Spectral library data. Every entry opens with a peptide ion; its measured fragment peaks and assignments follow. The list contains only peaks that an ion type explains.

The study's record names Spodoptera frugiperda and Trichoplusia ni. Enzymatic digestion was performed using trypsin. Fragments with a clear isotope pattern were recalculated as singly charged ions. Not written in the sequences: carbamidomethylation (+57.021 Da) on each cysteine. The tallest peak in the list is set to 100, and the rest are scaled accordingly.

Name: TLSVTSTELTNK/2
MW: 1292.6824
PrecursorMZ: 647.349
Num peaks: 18
129.10 5 y1-H2O
159.11 5 int. SV-CO
187.11 9 int. SV
187.14 91 a2
201.12 4 int. LS
215.14 36 b2
261.16 4 y2
284.16 27 b3-H2O
288.15 4 int. SVT
302.17 13 b3
362.20 14 y3
475.29 12 y4
705.38 9 y6
792.41 28 y7
893.46 74 y8
992.53 20 y9
1061.56 3 y10-H2O
1079.56 100 y10
Confidence: 99%

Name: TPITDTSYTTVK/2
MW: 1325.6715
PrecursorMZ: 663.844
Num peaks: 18
129.10 4 y1-H2O
147.11 4 y1
171.11 26 a2
183.15 14 int. PI-CO
199.11 22 b2
211.14 5 int. PI
312.19 5 b3
413.24 5 b4
448.28 3 y4
604.31 5 y11-H2O^2+
611.34 4 y5
698.37 4 y6
799.42 12 y7
914.45 23 y8
997.49 6 y9-H2O
1015.50 100 y9
1128.58 21 y10
1225.63 18 y11
Confidence: 99%